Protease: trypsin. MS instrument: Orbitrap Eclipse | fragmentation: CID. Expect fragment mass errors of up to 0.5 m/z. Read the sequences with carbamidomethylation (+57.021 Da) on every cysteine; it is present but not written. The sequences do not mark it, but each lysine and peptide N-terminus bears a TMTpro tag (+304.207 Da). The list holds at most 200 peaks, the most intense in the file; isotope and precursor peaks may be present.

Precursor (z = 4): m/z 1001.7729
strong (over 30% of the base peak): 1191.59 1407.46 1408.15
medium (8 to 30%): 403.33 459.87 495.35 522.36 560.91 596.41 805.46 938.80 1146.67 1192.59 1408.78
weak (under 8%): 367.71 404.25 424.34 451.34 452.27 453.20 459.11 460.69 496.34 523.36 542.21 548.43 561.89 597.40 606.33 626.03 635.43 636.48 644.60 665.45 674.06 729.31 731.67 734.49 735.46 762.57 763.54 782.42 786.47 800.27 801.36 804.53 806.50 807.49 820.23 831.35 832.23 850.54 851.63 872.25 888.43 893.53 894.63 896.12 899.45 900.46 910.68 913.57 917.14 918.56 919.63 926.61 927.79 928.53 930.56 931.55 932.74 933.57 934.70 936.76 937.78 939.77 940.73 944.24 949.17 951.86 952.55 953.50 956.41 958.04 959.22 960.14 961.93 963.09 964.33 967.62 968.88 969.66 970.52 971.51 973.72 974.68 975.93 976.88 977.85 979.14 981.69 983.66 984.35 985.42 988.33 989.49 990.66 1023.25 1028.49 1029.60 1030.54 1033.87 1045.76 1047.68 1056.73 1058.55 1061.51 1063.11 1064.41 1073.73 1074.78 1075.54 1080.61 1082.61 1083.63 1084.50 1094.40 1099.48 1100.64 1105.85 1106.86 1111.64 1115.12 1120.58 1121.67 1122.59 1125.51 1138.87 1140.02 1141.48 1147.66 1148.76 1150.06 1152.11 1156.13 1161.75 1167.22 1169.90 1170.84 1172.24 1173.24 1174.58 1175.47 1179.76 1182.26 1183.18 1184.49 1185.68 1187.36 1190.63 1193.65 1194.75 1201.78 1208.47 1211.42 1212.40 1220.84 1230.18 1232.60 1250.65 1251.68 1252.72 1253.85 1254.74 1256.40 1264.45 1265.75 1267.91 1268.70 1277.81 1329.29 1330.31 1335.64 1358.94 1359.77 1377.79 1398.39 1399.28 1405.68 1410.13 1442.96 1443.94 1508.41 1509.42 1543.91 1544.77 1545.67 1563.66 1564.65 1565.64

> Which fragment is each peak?
y1 (451.34) | y2 (522.36) | y3 (635.43) | y5 (850.54) | y6 (981.69) | y9 (1250.65) | y9^2 (626.03) | y11 (1408.78) | y14^2 (893.53) | y15^2 (958.04) | y19^2 (1172.24) | y20^2 (1253.85) | y23^2 (1407.46) | y24^2 (1442.96) | y25^2 (1508.41) | y26^2 (1543.91) | b1 (452.27) | b4 (734.49) | b5 (805.46) | b5^2 (403.33) | b6 (918.56) | b6^2 (459.87) | b7^2 (495.35) | b8 (1120.58) | b8^2 (560.91) | b9 (1191.59) | b9^2 (596.41) | b1+i (453.20) | y2+i (523.36) | y3+i (636.48) | b4+i (735.46) | b5+i (806.50) | y5+i (851.63) | b6+i (919.63) | b9+i (1192.59) | y9+i (1251.68)

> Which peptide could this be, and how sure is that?
FPGQAIAMAPPIYTDVLEFDDGTPATMSQIAK (prob. 0.99)